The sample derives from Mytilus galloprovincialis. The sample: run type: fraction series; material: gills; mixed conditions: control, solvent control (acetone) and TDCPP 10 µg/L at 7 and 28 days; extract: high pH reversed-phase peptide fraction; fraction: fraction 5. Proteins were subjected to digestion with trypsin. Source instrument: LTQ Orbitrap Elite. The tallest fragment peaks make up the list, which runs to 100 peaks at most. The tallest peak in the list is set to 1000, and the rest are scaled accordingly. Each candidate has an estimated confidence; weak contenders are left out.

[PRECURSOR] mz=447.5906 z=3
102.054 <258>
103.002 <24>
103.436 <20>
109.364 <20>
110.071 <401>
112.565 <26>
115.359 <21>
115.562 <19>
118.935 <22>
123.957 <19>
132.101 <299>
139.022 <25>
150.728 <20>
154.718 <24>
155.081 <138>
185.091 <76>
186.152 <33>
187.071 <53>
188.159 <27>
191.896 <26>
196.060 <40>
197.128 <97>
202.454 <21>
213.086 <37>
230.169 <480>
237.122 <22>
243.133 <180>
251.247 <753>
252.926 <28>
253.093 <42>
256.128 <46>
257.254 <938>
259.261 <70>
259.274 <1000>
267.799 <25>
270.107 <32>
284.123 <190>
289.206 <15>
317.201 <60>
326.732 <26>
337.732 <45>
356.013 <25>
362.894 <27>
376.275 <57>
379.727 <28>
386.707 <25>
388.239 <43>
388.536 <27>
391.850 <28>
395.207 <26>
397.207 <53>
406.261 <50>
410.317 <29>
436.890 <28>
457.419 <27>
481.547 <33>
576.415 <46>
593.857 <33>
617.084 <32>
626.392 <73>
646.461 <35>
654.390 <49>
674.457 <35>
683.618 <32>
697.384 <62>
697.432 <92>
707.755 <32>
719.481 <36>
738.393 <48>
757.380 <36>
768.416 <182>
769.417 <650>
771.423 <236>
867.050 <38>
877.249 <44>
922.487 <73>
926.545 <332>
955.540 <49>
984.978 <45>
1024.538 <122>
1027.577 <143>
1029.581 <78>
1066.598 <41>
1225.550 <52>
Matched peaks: 132.101 y1 | 317.201 b1 | 674.457 b2 | 337.732 b2++ | 406.261 b3++ | 926.545 b4 | 243.133 y2-H2O | 397.207 y4-H2O | 289.206 a1 | 646.461 a2 | 102.054 imm E | 110.071 imm H | 230.169 whole tag
Peptide: (+229.16)-SK(+229.16)HDPGEL (good)
Modified residues: a TMT 6/10/11-plex tag on the N-terminus and a TMT 6/10/11-plex tag on K2 | Molecular formula: C53[13C]8H99N13[15N]2O18 | Calculated monoisotopic mass: 1339.7502 Da | Error: -0.1 ppm | Share of listed intensity explained: 25% | Bond coverage: 5 of 7 | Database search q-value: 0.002 | Source protein: Hypoxia up-regulated protein 1 (MGAL_10B092176B, A0A8B6D5X1) | Position in protein: 382-389 | Stretches of unproven order: P5-E7